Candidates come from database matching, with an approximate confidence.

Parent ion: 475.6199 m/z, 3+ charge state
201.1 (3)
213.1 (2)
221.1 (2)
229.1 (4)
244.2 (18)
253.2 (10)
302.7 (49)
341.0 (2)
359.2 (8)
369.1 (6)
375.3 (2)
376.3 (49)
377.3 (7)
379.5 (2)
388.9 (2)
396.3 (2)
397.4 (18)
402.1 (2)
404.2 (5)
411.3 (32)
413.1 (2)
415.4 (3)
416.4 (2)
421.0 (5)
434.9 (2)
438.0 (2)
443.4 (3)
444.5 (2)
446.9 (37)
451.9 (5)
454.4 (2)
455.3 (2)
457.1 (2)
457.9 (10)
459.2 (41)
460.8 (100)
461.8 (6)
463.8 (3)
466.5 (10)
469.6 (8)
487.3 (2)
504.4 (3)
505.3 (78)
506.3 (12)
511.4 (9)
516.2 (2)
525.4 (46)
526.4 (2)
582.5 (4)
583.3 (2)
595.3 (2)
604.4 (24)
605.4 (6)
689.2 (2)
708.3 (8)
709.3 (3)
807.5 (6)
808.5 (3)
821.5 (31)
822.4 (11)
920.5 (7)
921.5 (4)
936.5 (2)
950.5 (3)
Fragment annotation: 376.3 is y1 +K(tmt) | 505.3 is y2 +E | 253.2 is y2²⁺ | 604.4 is y3 +V | 302.7 is y3²⁺ | 244.2 is b2 +GW | 595.3 is b5 +HTI | 708.3 is b6 +L | 821.5 is b7 +I | 411.3 is b7²⁺ | 920.5 is b8 +V | 460.8 is b8²⁺ | 525.4 is b9²⁺ +E | 487.3 is y2-H2O | 377.3 is y1 iso1 | 506.3 is y2 iso1 | 605.4 is y3 iso1 | 709.3 is b6 iso1 | 822.4 is b7 iso1 | 921.5 is b8 iso1
Suggested sequence: GWHTILIVEK(tmt) 0.99
PTMs: a TMT 6/10/11-plex tag on K10; Formula: C65[13C]4H110N15[15N]O16; Calculated mass: 1423.8390 Da; Mass error: -0.8 ppm; Bonds covered: 6 of 9; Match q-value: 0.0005; Protein: Serine/threonine-protein kinase Nek9 (NEK9, Q8TD19); Protein positions: 717-726; Protein's organism: Homo sapiens; Precursor neutral mass: 1423.838 Da; Order not fixed by the main ion series: G1-W2, H3-I5

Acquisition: The material is from Homo sapiens. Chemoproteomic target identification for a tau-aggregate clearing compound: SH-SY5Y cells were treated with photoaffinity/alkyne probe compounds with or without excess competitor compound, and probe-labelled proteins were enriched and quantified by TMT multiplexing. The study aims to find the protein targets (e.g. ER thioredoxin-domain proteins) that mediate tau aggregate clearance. Sample conditions: strain: SH-SY5Y; material: cell lysate; extract: streptavidin enrichment of probe-labelled proteins. Proteins were proteolysed with trypsin. Acquisition details: instrument Orbitrap Fusion Lumos, fragmentation CID. Fragment tolerance: 0.5 m/z.